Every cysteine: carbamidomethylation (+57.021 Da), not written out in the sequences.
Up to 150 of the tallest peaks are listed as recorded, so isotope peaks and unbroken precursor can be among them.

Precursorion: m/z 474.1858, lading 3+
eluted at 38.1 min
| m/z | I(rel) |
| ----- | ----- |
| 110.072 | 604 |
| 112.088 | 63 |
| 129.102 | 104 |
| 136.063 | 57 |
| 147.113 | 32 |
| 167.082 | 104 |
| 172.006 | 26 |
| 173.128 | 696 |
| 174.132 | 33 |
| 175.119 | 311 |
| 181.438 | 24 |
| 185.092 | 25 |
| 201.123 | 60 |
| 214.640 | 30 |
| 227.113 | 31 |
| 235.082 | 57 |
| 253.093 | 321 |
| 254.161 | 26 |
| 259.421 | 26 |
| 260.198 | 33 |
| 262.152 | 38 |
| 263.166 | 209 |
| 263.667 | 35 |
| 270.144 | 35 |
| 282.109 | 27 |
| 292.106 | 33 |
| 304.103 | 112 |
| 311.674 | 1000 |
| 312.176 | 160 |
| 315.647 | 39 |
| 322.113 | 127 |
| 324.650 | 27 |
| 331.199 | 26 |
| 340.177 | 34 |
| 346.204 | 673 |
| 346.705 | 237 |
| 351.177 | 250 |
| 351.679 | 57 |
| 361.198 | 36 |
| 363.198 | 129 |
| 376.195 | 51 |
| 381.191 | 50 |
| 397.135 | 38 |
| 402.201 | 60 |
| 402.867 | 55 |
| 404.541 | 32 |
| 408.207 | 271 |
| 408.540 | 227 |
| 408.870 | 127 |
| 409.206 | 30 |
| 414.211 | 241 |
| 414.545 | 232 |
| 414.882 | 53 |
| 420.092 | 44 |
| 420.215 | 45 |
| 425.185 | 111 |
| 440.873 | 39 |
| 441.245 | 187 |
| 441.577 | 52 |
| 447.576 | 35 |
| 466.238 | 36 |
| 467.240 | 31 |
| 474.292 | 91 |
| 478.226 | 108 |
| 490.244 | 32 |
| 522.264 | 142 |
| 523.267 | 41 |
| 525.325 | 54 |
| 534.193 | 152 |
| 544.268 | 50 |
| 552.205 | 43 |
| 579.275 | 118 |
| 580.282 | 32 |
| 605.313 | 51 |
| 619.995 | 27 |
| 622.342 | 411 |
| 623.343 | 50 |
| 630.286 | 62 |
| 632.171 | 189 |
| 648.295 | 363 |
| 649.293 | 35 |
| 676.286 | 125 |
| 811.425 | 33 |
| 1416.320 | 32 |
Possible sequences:
* HDS(ph)PDPS(ph)PPRR (0.99)
PTMs: phosphorylation on S3 and phosphorylation on S7; Calculated monoisotopic mass: 1419.5334 Da; Bonds covered: 6 of 10; Protein: BUD13 homolog (BUD13, Q9BRD0); Taxon: Homo sapiens; Observed mass: 1419.536 Da
Peaks accounted for:
* 110.072 = imm H
* 112.088 = imm R-NH3
* 175.119 = y1
* 214.640 = y3(2+)
* 235.082 = b2-H2O
* 253.093 = b2
* 263.166 = y4(2+)
* 263.667 = y4(2+) iso1
* 322.113 = b3-H3PO4
* 346.204 = y6-H3PO4(2+)
* 346.705 = y6-H3PO4(2+) iso1
* 420.092 = b3
* 525.325 = y4
* 534.193 = b5-H3PO4
* 632.171 = b5

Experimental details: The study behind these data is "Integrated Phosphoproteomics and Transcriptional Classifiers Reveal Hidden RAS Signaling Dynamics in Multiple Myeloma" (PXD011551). The sample was taken from Homo sapiens. Sample conditions: health: multiple myeloma; strain: AMO-1; extract: phosphopeptide enrichment (Fe3+-IMAC). For digestion, trypsin was used. The peptide ions were fragmented by HCD; the mass spectrometer was Q Exactive Plus.